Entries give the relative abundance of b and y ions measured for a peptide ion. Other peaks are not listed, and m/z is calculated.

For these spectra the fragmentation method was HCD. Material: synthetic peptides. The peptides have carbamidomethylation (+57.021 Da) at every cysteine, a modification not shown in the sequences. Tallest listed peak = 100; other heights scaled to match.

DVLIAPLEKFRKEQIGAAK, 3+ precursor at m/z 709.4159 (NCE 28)
{147.113, 4%} = y1+; {215.103, 35%} = b2+; {218.150, 2%} = y2+; {328.187, 46%} = b3+; {346.208, 3%} = y4+;
{441.271, 12%} = b4+; {512.308, 3%} = b5+; {587.351, 1%} = y6+; {638.380, 28%} = y11++; {702.902, 2%} = y12++;
{759.444, 2%} = y13++; {770.448, 4%} = b13++; {807.970, 80%} = y14++; {834.478, 4%} = b14++; {843.489, 100%} = y15++;
{844.489, 19%} = y8+; {891.020, 1%} = b15++; {900.031, 65%} = y16++; {956.573, 38%} = y17++; {990.568, 1%} = b18++

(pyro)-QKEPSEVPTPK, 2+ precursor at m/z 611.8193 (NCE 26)
{147.113, 2%} = y1+; {240.134, 35%} = b2+; {244.166, 32%} = y2+; {345.213, 4%} = y3+; {369.177, 64%} = b3+;
{379.208, 1%} = y7++; {427.735, 23%} = y8++; {442.266, 33%} = y4+; {466.230, 4%} = b4+; {492.256, 4%} = y9++;
{541.334, 21%} = y5+; {553.262, 3%} = b5+; {670.377, 7%} = y6+; {682.304, 10%} = b6+; {757.409, 11%} = y7+;
{781.373, 19%} = b7+; {854.462, 100%} = y8+; {878.425, 1%} = b8+; {979.473, 12%} = b9+; {983.504, 16%} = y9+

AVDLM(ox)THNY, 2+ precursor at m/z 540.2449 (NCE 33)
{171.113, 80%} = b2+; {182.081, 12%} = y1+; {286.140, 52%} = b3+; {296.124, 8%} = y2+; {341.137, 1%} = y5++;
{397.679, 5%} = y6++; {399.224, 4%} = b4+; {433.183, 48%} = y3+; {455.192, 2%} = y7++; {504.726, 3%} = y8++;
{534.231, 36%} = y4+; {681.266, 36%} = y5+; {784.366, 2%} = b7+; {794.350, 25%} = y6+; {898.409, 2%} = b8+;
{909.377, 100%} = y7+; {1008.445, 4%} = y8+

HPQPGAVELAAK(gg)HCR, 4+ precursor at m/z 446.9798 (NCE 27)
{175.119, 7%} = y1+; {230.619, 8%} = b4++; {235.119, 14%} = b2+; {259.130, 14%} = b5++; {294.648, 10%} = b6++;
{335.150, 10%} = y2+; {357.677, 6%} = y4++; {363.178, 40%} = b3+; {393.195, 22%} = y5++; {399.877, 5%} = y9+++;
{428.714, 47%} = y6++; {472.209, 21%} = y3+; {474.914, 12%} = y12+++; {484.257, 6%} = b13+++; {485.256, 73%} = y7++;
{517.252, 38%} = b5+; {549.777, 100%} = y8++; {588.289, 72%} = b6+; {599.311, 39%} = y9++; {634.830, 19%} = y10++;
{663.341, 9%} = y11++; {687.357, 15%} = b7+; {711.867, 5%} = y12++; {714.346, 15%} = y4+; {785.384, 16%} = y5+;
{816.400, 9%} = b8+; {856.421, 12%} = y6+; {969.505, 5%} = y7+

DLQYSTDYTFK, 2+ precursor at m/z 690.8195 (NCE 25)
{147.113, 3%} = y1+; {229.118, 32%} = b2+; {294.181, 6%} = y2+; {357.177, 38%} = b3+; {395.229, 6%} = y3+;
{431.203, 2%} = y7++; {520.240, 8%} = b4+; {558.292, 9%} = y4+; {576.764, 17%} = y9++; {607.272, 3%} = b5+;
{673.319, 10%} = y5+; {774.367, 19%} = y6+; {861.399, 64%} = y7+; {1024.462, 100%} = y8+; {1152.521, 20%} = y9+

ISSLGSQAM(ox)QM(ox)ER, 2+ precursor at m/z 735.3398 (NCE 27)
{175.119, 16%} = y1+; {201.123, 13%} = b2+; {288.155, 15%} = b3+; {304.162, 12%} = y2+; {506.713, 9%} = y8++;
{535.224, 9%} = y9++; {579.255, 19%} = y4+; {591.766, 24%} = y10++; {635.282, 46%} = y11++; {678.798, 10%} = y12++;
{797.328, 42%} = y6+; {925.387, 23%} = y7+; {1012.419, 33%} = y8+; {1069.440, 100%} = y9+; {1182.524, 13%} = y10+